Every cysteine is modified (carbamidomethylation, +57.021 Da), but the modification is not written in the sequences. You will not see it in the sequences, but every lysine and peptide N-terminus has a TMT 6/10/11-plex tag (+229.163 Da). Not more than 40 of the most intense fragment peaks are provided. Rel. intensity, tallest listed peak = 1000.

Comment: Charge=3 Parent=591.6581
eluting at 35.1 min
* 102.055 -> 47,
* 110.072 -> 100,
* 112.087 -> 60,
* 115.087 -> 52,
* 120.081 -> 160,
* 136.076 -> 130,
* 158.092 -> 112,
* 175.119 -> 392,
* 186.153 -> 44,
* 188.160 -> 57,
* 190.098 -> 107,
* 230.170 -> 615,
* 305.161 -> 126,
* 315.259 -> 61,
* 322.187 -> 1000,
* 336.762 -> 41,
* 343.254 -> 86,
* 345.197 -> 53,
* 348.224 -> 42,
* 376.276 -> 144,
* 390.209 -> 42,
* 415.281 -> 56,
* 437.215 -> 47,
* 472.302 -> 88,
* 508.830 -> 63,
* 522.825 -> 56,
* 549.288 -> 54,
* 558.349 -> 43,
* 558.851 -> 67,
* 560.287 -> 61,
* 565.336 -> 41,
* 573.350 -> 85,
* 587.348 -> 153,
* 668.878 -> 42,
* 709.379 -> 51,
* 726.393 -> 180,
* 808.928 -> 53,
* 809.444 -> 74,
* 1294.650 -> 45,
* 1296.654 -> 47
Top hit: LKENTEYN[Deamidated]FR
Assignment confidence: 99%
Next best: none in contention
PTMs: deamidation on N8
Elemental formula: C74[13C]8H127N17[15N]2O24
Calculated mass: 1771.9510 Da
Precursor error: +0.8 ppm
Intensity explained: 71%
Cleavages seen: 8 of 9
From protein: Titin (Ttn, A2ASS6)
Location: 26857-26866
Measured neutral mass: 1771.952 Da
Residues the ladder does not order: K2-E3
Peaks accounted for:
322.187  y(2)
230.170  tag ion
175.119  y(1)
726.393  b(8)++
120.081  Imm-F
587.348  b(6)++
136.076  Imm-Y
305.161  y(2)-NH3
158.092  y(1)-NH3
472.302  b(4)++
343.254  b(1)
315.259  a(1)
112.087  Imm-R-NH3
522.825  b(5)++
415.281  b(3)++
437.215  y(3)
102.055  Imm-E
668.878  b(7)++

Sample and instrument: Derived from Mus musculus. Sample details: strain: C57BL/6 background; material: tibialis anterior muscle; health: mixed: healthy and Duchenne muscular dystrophy models; multiplexed genotypes: wild type, mdx, mdx52 (3 mice each); fraction: IEF fraction 56. The sample was digested using trypsin. Mass spectrometer Q Exactive, fragmentation HCD.